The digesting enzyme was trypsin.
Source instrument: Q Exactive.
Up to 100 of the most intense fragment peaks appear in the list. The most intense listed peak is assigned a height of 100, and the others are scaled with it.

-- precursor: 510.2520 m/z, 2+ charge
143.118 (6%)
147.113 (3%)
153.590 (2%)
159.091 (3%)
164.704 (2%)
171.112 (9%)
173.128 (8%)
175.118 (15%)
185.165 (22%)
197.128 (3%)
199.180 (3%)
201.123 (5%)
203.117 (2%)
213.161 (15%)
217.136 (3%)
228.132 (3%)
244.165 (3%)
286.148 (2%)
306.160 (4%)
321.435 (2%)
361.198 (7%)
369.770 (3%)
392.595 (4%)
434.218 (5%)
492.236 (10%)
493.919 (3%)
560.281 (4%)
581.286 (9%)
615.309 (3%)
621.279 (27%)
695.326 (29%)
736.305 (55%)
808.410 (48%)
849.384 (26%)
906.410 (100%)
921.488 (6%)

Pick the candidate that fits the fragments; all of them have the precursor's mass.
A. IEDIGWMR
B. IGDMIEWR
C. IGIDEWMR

C: IGIDEWMR. The number of matched b and y ions is 4 for A, 5 for B and 8 for C.

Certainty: 0.99
Interpreted peaks: {"a2": 143.118, "imm. W": 159.091, "b2": 171.112, "y1": 175.118, "y2": 306.160, "y3": 492.236, "y4": 621.279, "y5": 736.305, "y6": 849.384, "y7": 906.410}
Likely also present: VLLNFMQR/2 at m/z 510.79, with y3 434.218, y4 581.286, y5 695.326, y6 808.410, y7 921.488